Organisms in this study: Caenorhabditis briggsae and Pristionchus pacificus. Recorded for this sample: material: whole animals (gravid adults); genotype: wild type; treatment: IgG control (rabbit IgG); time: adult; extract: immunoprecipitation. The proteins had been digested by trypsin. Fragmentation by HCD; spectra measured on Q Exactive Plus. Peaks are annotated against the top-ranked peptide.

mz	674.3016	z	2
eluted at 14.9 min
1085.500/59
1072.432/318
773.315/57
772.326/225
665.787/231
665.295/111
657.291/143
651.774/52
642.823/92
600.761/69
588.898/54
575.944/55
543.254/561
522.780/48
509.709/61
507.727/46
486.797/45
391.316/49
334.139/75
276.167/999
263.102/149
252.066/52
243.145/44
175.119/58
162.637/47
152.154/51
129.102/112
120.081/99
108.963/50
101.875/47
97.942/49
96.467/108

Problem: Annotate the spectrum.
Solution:
175.119 y1
276.167 y2
657.291 y5
772.326 y6
507.727 y8^2
1085.500 y9
543.254 y9^2
600.761 y10^2
263.102 b2
334.139 b3
1072.432 b9
665.295 precursor-18^2
665.787 precursor-17^2
243.145 internal-NK
120.081 immonium F

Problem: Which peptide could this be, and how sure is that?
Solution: FDANKDEHDTR [99%]

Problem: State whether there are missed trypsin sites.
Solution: The peptide has 1, after K5.

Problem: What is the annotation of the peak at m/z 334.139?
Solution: For m/z 334.139, the assignment is b3: the first 3 residues (FDA), charge 1+.

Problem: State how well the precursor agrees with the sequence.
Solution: Calc. m/z 674.2998, error +2.6 ppm.